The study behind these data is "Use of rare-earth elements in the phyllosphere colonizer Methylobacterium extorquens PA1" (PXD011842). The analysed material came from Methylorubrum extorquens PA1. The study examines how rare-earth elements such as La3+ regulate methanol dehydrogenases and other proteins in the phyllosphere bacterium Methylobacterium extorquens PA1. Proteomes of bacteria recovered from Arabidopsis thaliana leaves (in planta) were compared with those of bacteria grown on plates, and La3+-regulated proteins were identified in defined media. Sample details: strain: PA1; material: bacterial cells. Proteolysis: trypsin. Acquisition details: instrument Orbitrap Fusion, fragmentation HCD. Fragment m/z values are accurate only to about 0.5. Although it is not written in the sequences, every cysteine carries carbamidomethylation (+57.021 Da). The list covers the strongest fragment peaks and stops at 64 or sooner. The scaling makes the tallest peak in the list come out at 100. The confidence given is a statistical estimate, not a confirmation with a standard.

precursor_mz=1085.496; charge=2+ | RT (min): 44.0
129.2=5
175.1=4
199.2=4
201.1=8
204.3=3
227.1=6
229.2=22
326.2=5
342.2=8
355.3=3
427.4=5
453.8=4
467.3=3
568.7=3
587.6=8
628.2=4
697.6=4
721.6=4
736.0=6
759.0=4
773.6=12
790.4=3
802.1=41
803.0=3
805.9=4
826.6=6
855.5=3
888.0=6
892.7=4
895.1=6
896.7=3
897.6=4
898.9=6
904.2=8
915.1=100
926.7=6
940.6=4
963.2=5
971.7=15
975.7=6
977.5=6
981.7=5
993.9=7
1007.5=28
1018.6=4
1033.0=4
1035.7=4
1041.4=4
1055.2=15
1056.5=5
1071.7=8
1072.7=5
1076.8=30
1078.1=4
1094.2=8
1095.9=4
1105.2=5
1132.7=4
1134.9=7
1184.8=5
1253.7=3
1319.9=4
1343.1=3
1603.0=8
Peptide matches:
  EVLPEPDEEDEDGEGGKGLR, fairly high, 90%
Matched intensity: 47%
Bonds covered: 7 of 19
Species: Methylorubrum extorquens
Peak annotations: 915.1 -> y17++ | 802.1 -> y15++ | 1076.8 -> p-H2O++ | 229.2 -> b2 | 971.7 -> y18++ | 773.6 -> y8 | 342.2 -> b3 | 201.1 -> a2 | 587.6 -> y6 | 1132.7 -> y11 | 175.1 -> y1